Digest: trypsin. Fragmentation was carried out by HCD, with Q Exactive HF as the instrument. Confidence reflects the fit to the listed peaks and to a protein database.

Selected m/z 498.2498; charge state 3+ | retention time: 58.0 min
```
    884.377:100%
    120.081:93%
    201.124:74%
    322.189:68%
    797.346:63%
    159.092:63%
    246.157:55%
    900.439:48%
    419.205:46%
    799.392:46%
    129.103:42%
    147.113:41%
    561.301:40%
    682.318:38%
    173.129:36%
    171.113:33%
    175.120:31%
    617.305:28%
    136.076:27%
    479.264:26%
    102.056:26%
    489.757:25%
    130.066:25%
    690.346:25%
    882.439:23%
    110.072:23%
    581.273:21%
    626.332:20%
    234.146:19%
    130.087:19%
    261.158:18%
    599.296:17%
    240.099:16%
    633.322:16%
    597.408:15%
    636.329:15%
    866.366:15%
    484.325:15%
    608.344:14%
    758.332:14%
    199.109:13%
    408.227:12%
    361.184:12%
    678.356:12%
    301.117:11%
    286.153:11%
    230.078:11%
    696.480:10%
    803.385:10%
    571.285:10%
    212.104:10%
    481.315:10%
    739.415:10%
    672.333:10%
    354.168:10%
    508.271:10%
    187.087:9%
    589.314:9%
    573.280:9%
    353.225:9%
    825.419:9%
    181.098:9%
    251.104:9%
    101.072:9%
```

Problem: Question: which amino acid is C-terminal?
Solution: R (arginine).

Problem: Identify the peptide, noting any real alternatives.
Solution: RFDPTWESLDAR
Chance of being right: 0.99

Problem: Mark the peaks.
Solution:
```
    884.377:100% none
    120.081:93% Imm-F
    201.124:74% none
    322.189:68% none
    797.346:63% none
    159.092:63% Imm-W
    246.157:55% y(2)+
    900.439:48% none
    419.205:46% b(3)+
    799.392:46% none
    129.103:42% none
    147.113:41% none
    561.301:40% y(5)+
    682.318:38% none
    173.129:36% none
    171.113:33% none
    175.120:31% y(1)+
    617.305:28% b(5)+
    136.076:27% none
    479.264:26% none
    102.056:26% Imm-E
    489.757:25% none
    130.066:25% none
    690.346:25% y(6)+
    882.439:23% none
    110.072:23% none
    581.273:21% none
    626.332:20% none
    234.146:19% none
    130.087:19% none
    261.158:18% none
    599.296:17% b(5)-H2O+
    240.099:16% none
    633.322:16% none
    597.408:15% none
    636.329:15% none
    866.366:15% none
    484.325:15% none
    608.344:14% none
    758.332:14% none
    199.109:13% none
    408.227:12% none
    361.184:12% y(3)+
    678.356:12% none
    301.117:11% none
    286.153:11% none
    230.078:11% none
    696.480:10% none
    803.385:10% b(6)+
    571.285:10% none
    212.104:10% none
    481.315:10% none
    739.415:10% none
    672.333:10% y(6)-H2O+
    354.168:10% none
    508.271:10% none
    187.087:9% none
    589.314:9% a(5)+
    573.280:9% none
    353.225:9% none
    825.419:9% none
    181.098:9% y(3)++
    251.104:9% none
    101.072:9% none
```

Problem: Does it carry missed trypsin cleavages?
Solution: It contains 1, located after R1.

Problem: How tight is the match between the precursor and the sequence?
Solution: The m/z should be 498.2442 in theory, so the error is +11.3 ppm.